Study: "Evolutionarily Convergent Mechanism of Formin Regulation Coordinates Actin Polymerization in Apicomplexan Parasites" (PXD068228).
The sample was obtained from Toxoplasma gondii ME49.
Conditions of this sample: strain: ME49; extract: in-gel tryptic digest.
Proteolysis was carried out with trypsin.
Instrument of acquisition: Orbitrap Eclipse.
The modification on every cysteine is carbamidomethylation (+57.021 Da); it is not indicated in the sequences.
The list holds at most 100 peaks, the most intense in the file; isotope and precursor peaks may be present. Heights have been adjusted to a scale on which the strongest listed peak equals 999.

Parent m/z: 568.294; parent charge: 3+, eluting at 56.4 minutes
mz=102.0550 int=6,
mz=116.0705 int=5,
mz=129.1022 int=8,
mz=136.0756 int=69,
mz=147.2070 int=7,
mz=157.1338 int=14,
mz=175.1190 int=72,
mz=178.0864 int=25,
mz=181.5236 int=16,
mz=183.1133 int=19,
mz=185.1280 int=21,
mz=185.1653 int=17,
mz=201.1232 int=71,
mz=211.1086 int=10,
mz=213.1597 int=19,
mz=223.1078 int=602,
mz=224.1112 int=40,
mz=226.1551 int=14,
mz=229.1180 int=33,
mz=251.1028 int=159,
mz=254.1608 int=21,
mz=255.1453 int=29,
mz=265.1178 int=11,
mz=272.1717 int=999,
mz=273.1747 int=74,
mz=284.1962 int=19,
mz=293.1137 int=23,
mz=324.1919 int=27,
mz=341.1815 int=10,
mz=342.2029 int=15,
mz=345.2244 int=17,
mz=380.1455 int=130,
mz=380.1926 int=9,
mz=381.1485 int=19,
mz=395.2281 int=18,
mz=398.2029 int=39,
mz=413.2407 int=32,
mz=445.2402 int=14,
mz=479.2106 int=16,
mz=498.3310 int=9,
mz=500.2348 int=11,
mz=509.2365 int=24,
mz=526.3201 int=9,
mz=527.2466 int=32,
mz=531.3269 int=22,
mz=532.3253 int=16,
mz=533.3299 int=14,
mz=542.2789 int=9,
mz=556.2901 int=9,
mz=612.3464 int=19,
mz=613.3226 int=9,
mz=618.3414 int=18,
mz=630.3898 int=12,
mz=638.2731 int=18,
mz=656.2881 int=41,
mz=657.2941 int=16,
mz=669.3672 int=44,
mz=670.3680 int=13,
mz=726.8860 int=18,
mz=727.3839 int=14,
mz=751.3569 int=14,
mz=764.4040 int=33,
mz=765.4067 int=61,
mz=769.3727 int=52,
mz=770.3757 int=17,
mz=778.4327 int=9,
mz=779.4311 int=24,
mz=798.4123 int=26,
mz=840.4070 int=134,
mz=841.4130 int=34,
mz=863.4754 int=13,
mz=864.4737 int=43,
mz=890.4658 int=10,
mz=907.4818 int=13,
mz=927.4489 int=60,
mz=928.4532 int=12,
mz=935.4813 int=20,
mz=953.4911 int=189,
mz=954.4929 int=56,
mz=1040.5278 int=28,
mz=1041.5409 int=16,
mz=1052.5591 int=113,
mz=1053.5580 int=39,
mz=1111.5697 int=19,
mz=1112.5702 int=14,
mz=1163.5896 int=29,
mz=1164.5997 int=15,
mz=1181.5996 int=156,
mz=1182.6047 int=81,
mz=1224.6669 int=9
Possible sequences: {"SYEVLAIEEGPKDPR": 0.99}
PTMs: none; Molecular formula: C75H119N19O26; Monoisotopic mass: 1701.8574 Da; Explained intensity: 65%; Bond coverage: 11 of 14; From protein: Uncharacterized protein (TGME49_308860, A0A125YYN9); Location: 140-154; Species: Toxoplasma gondii; Neutral mass: 1701.860 Da
Peak annotations:
ion	m/z
y_1	175.1190
y_2	272.1717
y_5	612.3464
y_6	669.3672
y_7	798.4123
y_8	927.4489
y_9	1040.5278
y_10	1111.5697
y_10^2+	556.2901
y_11	1224.6669
y_13^2+	726.8860
b_2	251.1028
b_3	380.1455
b_4	479.2106
y_2-H2O	254.1608
y_2-NH3	255.1453
a_2	223.1078
internal-LA-CO	157.1338
internal-LA	185.1280
internal-VL-CO	185.1653
internal-EV-CO	201.1232
internal-EV-H2O	211.1086
internal-VL	213.1597
internal-PK	226.1551
internal-EV	229.1180
internal-YE-CO	265.1178
internal-VLA	284.1962
internal-YE	293.1137
internal-EVL-H2O	324.1919
internal-PKD	341.1815
internal-EVL	342.2029
internal-GPKD	398.2029
internal-EVLA	413.2407
immonium E	102.0550
immonium Y	136.0756
a_2 iso1	224.1112
y_2 iso1	273.1747
b_3 iso1	381.1485
y_6 iso1	670.3680
y_13^2+ iso1	727.3839
y_8 iso1	928.4532
y_10 iso1	1112.5702